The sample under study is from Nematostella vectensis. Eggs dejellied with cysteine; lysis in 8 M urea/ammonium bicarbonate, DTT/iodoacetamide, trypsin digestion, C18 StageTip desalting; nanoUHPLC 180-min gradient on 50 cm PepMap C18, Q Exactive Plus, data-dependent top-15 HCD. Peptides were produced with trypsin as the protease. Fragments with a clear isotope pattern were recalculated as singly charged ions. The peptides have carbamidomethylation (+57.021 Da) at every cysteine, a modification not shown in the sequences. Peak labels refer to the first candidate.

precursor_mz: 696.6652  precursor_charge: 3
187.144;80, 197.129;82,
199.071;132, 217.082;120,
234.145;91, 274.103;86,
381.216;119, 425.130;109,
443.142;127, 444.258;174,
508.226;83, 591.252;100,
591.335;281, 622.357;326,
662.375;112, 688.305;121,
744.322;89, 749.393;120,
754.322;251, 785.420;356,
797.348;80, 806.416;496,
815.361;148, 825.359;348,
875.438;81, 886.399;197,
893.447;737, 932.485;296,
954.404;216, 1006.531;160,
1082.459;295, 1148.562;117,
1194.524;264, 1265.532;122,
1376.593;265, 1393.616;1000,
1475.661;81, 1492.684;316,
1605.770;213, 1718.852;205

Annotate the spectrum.
444.258: y4, 749.393: y7, 806.416: y8, 893.447: y9, 1006.531: y10, 754.322: b6, 825.359: b7, 954.404: b8, 1082.459: b9, 875.438: y9-H2O

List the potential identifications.
CPYGLYAEQLSGSAFTAPR (99%)